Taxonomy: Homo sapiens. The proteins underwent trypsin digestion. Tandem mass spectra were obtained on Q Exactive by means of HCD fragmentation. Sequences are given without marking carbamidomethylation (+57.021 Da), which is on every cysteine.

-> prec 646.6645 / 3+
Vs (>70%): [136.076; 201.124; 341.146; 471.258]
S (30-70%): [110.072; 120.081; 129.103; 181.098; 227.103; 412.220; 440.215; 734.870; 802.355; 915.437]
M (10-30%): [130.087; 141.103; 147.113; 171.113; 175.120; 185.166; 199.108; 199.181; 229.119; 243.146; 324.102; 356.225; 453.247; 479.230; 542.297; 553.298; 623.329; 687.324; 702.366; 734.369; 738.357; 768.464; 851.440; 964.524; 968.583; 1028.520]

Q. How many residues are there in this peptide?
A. 16 residues in total.

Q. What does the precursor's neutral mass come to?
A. Evaluating 3 × (m/z − 1.00728) gives 1936.972 Da.

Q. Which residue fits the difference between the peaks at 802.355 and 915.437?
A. They sit 113.082 apart, and that matches leucine or isoleucine (L/I) (residue mass 113.084).

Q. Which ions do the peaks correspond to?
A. 147.113 = y1, 479.230 = y4, 687.324 = y6, 802.355 = y7, 915.437 = y8, 1028.520 = y9, 734.369 = y13²⁺, 229.119 = b2, 471.258 = b3, 129.103 = y1-H2O, 130.087 = y1-NH3, 623.329 = y6-CH4SO, 738.357 = y7-CH4SO, 851.440 = y8-CH4SO, 964.524 = y9-CH4SO, 702.366 = y13-CH4SO²⁺, 453.247 = b3-H2O, 201.124 = a2, 341.146 = internal-PEN, 440.215 = internal-PENV, 553.298 = internal-PENVL, 110.072 = Imm-H, 734.870 = y13²⁺ M+1

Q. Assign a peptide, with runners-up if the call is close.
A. DLK(gg)PENVLLDAHM(ox)NAK, confident, 99%